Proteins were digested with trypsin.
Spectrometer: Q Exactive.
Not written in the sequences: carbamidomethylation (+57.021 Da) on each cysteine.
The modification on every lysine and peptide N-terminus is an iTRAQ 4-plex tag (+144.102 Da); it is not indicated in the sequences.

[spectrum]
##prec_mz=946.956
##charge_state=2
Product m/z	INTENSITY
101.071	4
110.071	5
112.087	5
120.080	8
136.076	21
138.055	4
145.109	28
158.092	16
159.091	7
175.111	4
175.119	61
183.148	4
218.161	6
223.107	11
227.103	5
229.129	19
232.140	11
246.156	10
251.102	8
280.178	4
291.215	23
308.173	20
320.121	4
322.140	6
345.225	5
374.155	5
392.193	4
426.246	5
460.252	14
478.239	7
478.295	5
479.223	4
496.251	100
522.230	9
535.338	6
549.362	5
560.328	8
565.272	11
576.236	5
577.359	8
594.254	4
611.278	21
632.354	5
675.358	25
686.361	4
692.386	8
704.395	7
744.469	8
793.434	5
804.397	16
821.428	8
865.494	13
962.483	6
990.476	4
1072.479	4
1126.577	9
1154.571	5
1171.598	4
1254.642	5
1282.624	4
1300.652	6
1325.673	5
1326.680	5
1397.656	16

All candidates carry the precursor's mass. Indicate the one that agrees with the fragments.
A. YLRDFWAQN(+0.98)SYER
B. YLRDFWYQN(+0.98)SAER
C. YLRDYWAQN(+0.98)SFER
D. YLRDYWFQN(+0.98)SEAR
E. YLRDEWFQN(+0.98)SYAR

E
The number of matched b and y ions is 4 for A, 4 for B, 4 for C, 5 for D and 12 for E.

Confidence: 99%
Annotation: 496.251 -> y4, 175.119 -> y1, 145.109 -> cleaved tag, 675.358 -> b4-NH3, 611.278 -> y5, 136.076 -> imm. Y, 308.173 -> b1, 229.129 -> y2-NH3, 1397.656 -> b9, 804.397 -> b5-NH3, 158.092 -> y1-NH3, 223.107 -> SY-CO internal, 246.156 -> y2, 1126.577 -> a7, 692.386 -> b4, 120.080 -> imm. F, 251.102 -> SY internal, 577.359 -> b3, 821.428 -> b5, 560.328 -> b3-NH3, 478.239 -> y4-H2O, 159.091 -> imm. W, 322.140 -> SYA internal, 112.087 -> imm. R-NH3, 549.362 -> a3, 1254.642 -> a8, 1154.571 -> b7, 793.434 -> a5, 594.254 -> y5-NH3, 1072.479 -> y8, 280.178 -> a1, 392.193 -> y3-NH3, 479.223 -> y4-NH3, 990.476 -> b6-NH3, 101.071 -> imm. Q, 1282.624 -> b8